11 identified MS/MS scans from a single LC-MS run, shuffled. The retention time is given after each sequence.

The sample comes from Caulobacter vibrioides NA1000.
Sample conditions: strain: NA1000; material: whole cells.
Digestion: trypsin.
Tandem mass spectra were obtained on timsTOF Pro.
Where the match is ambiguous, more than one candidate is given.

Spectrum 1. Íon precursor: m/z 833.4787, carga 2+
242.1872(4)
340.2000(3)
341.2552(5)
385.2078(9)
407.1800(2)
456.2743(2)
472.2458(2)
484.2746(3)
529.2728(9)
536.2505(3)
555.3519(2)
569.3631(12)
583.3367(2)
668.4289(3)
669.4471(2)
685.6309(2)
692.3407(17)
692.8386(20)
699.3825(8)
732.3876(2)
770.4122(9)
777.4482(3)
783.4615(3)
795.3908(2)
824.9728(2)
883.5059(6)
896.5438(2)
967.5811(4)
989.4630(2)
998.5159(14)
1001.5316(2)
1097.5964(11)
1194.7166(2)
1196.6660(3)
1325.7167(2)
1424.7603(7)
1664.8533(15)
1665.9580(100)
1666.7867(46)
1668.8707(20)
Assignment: IKVEVVDIAGLGPAER
Certainty: 99%
Peak identities: parent at 1665.9580, y10 at 998.5159, b5 at 569.3631, y11 at 1097.5964, y8 at 770.4122, y5 at 529.2728, y7 at 699.3825, y14 at 1424.7603, y9 at 883.5059, b3 at 341.2552, b2 at 242.1872, b9 at 967.5811, b6 at 668.4289, b7 at 783.4615, y12 at 1196.6660, y13 at 1325.7167, parent-NH3^2 at 824.9728, b12 at 1194.7166, y4 at 472.2458, b8 at 896.5438
Recorded at 38.2 min

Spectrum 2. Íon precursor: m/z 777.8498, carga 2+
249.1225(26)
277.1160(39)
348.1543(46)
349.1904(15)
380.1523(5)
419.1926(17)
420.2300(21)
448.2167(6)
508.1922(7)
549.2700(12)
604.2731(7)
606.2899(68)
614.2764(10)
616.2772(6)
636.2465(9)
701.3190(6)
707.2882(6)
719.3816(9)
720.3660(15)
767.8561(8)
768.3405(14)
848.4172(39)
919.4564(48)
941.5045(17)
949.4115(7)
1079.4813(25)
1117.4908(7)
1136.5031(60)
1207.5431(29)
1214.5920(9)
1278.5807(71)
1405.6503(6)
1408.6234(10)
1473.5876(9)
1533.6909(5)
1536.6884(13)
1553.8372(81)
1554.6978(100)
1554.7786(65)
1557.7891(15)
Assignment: FEAAGC(cam)AELGEAMAK
Certainty: 99%
Peak identities: parent at 1554.6978, y13 at 1278.5807, y6 at 606.2899, y11 at 1136.5031, y9 at 919.4564, b3 at 348.1543, b2 at 277.1160, y8 at 848.4172, y12 at 1207.5431, a2 at 249.1225, y10 at 1079.4813, y4 at 420.2300, b4 at 419.1926, y3 at 349.1904, y5 at 549.2700, y7 at 719.3816, b6 at 636.2465, y12^2 at 604.2731, b9 at 949.4115, b7 at 707.2882
Recorded at 32.4 min

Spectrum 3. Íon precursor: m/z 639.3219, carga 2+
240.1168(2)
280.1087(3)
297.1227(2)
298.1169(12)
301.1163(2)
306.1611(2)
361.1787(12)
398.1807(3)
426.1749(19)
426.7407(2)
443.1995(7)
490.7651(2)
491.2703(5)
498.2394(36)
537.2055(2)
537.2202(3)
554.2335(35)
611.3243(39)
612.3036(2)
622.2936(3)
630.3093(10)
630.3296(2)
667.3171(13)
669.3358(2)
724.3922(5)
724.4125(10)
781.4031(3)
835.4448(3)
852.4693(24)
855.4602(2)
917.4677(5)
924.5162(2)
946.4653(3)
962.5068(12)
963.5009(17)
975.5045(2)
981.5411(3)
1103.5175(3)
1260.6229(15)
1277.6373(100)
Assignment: (pyro)-QWQQLLHGER
Certainty: 99%
Peak identities: parent at 1277.6373, y5 at 611.3243, y4 at 498.2394, b4 at 554.2335, y7 at 852.4693, b3 at 426.1749, y8-NH3 at 963.5009, b5 at 667.3171, b2 at 298.1169, y3 at 361.1787, y8-H2O at 962.5068, y6 at 724.4125, parent-H2O^2 at 630.3093, internal WQQ at 443.1995, b7 at 917.4677, b9 at 1103.5175, a3 at 398.1807, b2-H2O at 280.1087, y7-NH3 at 835.4448, y7^2 at 426.7407, y5^2 at 306.1611, b4-NH3 at 537.2055, y8^2 at 490.7651
Recorded at 39.0 min

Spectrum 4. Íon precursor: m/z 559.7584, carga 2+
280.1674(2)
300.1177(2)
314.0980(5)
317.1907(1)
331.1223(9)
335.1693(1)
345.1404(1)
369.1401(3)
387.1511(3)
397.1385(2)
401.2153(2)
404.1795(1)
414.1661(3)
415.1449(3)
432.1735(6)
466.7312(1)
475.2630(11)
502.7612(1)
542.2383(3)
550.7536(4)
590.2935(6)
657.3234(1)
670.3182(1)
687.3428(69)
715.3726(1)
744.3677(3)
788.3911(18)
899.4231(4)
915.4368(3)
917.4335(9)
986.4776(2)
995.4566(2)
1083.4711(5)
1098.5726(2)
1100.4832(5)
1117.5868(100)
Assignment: SNETPDSAAAR
Certainty: 99%
Peak identities: y7 at 687.3428, y8 at 788.3911, y5 at 475.2630, b3 at 331.1223, y9 at 917.4335, b4 at 432.1735, y6 at 590.2935, b3-NH3 at 314.0980, parent-H2O^2 at 550.7536, y9-H2O at 899.4231, b4-NH3 at 415.1449, b4-H2O at 414.1661, internal PDS at 300.1177, y3 at 317.1907, internal NET at 345.1404, a4 at 404.1795, y7-H2O^2 at 335.1693, y7-NH3 at 670.3182
Recorded at 12.8 min

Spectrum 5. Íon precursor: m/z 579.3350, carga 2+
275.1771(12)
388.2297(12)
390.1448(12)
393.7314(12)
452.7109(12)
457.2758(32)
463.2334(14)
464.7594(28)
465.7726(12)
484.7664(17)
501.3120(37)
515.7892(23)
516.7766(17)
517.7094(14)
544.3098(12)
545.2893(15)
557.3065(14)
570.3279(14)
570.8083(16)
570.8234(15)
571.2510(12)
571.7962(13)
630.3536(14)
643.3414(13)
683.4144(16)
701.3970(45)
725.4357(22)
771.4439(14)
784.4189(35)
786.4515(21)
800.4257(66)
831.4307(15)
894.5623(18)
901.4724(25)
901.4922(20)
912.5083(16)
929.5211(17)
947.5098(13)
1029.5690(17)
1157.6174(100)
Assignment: KKAEAELAAAR
Certainty: 99%
Peak identities: y7 at 701.3970, y5 at 501.3120, b4 at 457.2758, y9 at 901.4724, y10 at 1029.5690, b9 at 912.5083, parent-NH3^2 at 570.8234, y6 at 630.3536, parent-H2O^2 at 570.3279, y4 at 388.2297
Recorded at 14.2 min

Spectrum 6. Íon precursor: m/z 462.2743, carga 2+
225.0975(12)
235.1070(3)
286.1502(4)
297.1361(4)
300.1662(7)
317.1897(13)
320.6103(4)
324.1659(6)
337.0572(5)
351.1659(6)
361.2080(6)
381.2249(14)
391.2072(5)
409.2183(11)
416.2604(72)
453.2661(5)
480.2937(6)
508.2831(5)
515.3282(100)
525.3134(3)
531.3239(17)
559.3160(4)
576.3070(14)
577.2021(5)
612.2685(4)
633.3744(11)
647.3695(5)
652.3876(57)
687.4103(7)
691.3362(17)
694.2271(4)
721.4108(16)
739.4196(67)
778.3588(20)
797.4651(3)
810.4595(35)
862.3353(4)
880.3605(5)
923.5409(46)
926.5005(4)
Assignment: LASHVVAAR
Certainty: 99%
Peak identities: y5 at 515.3282, y4 at 416.2604, y7 at 739.4196, y6 at 652.3876, parent at 923.5409, y8 at 810.4595, y7-H2O at 721.4108, a4 at 381.2249, y3 at 317.1897, internal SH at 225.0975, b4 at 409.2183, y3-NH3 at 300.1662, a5 at 480.2937, y7-H2O^2 at 361.2080, internal SHV at 324.1659, b5 at 508.2831, parent-H2O^2 at 453.2661, b4-H2O at 391.2072
Recorded at 14.9 min

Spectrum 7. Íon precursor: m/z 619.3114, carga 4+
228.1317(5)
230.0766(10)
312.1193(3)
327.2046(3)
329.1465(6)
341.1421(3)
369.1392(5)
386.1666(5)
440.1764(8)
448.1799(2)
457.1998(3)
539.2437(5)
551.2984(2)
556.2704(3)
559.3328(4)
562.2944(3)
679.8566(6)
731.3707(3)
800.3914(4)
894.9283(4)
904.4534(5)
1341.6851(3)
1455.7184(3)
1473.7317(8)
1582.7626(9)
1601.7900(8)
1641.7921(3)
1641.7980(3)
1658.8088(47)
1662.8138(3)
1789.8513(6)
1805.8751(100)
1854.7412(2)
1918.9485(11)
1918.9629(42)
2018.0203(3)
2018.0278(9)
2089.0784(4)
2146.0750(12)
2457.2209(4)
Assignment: DNVGAVIFGQDQEIKEGDEVRR
Certainty: 98%
Peak identities: y15 at 1805.8751, y14 at 1658.8088, y16 at 1918.9629, y19 at 2146.0750, b2 at 230.0766, y17 at 2018.0278, b5-NH3 at 440.1764, y13 at 1601.7900, y12 at 1473.7317, b3 at 329.1465, y11^2 at 679.8566, internal VGA at 228.1317, b4-NH3 at 369.1392, b6-NH3 at 539.2437, b4 at 386.1666, y18 at 2089.0784, y4 at 559.3328, y15-NH3^2 at 894.9283, b5 at 457.1998, y12-H2O at 1455.7184, b6 at 556.2704, b3-NH3 at 312.1193, y14-NH3 at 1641.7921, internal VGAV at 327.2046, y6 at 731.3707, y11-NH3 at 1341.6851, y9^2 at 551.2984, internal FGQD at 448.1799
Recorded at 34.4 min

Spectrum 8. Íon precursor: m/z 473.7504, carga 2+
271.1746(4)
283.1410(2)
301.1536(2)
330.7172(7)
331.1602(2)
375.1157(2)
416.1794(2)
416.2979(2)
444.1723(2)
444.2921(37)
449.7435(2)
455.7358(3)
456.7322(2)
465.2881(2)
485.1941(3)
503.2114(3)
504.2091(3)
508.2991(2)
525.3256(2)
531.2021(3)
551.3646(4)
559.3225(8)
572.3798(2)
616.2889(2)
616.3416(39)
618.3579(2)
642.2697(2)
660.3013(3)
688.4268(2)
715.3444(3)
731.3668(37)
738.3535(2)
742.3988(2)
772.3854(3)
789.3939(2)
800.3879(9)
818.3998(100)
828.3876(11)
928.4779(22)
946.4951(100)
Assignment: KSDGDGVLR
Certainty: 99%
Peak identities: parent at 946.4951, y8 at 818.3998, y6 at 616.3416, y7 at 731.3668, y4 at 444.2921, y8-H2O at 800.3879, y5 at 559.3225, y2-NH3 at 271.1746, b5-H2O at 485.1941, b8 at 772.3854, b5 at 503.2114, internal SDGD at 375.1157, b3 at 331.1602, b7-NH3 at 642.2697
Recorded at 13.9 min

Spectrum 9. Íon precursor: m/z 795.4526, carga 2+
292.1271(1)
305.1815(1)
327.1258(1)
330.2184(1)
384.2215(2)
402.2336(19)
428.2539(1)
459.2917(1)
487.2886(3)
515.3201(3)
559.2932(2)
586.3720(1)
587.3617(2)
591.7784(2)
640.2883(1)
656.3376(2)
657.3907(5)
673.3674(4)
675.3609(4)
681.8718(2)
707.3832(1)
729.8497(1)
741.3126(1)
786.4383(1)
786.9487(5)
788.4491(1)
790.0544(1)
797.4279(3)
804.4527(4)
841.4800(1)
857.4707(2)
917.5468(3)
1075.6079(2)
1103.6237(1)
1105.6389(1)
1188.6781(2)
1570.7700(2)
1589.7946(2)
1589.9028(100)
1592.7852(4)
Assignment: KVTTGWLFAALPGTK
Certainty: 99%
Peak identities: parent at 1589.9028, y4 at 402.2336, y7 at 657.3907, parent-NH3^2 at 786.9487, y8 at 804.4527, b6 at 673.3674, y5 at 515.3201, b5 at 487.2886, y9 at 917.5468, b11 at 1188.6781, y13^2 at 681.8718, b10 at 1075.6079, y4-H2O at 384.2215, b6-NH3 at 656.3376, a5 at 459.2917, y10 at 1103.6237, b7 at 786.4383, y3 at 305.1815
Recorded at 41.6 min

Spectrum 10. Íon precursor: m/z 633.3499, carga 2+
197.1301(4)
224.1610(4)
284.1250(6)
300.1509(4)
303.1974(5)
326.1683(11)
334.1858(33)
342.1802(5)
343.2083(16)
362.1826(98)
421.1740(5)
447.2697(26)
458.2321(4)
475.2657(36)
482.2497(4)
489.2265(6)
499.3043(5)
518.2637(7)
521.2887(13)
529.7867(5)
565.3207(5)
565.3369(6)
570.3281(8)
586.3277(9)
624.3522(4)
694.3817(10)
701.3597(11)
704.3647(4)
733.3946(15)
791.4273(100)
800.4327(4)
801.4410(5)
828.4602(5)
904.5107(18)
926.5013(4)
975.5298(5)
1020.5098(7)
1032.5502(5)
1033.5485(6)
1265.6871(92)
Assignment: (pyro)-QLHLPEVYGVK
Certainty: 99%
Peak identities: y7 at 791.4273, b3 at 362.1826, parent at 1265.6871, b4 at 475.2657, a3 at 334.1858, a4 at 447.2697, y8 at 904.5107, y9^2 at 521.2887, internal PEV at 326.1683, b6 at 701.3597, y6 at 694.3817, b9 at 1020.5098, y5 at 565.3369, b6-H2O^2 at 342.1802, y3 at 303.1974, b4-NH3 at 458.2321, b7 at 800.4327, a2 at 197.1301, b8^2 at 482.2497
Recorded at 34.5 min

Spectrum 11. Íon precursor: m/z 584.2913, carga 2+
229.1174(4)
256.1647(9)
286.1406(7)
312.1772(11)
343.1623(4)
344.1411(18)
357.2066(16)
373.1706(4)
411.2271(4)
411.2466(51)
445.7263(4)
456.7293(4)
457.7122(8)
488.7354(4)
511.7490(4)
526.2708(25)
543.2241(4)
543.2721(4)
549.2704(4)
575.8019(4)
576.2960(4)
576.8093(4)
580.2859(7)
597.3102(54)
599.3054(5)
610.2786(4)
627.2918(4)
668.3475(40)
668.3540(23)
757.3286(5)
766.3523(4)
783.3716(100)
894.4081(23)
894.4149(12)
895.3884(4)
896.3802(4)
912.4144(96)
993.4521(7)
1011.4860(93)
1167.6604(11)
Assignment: GVVEDAADVHR
Certainty: 99%
Peak identities: y7 at 783.3716, y8 at 912.4144, y9 at 1011.4860, y5 at 597.3102, y3 at 411.2466, y6 at 668.3475, y4 at 526.2708, y8-H2O at 894.4081, y2 at 312.1772, b3 at 256.1647, y5-NH3 at 580.2859, b10 at 993.4521, internal ADV at 286.1406, b8 at 757.3286, internal VE at 229.1174, y8-NH3 at 895.3884, y7-NH3 at 766.3523
Recorded at 19.6 min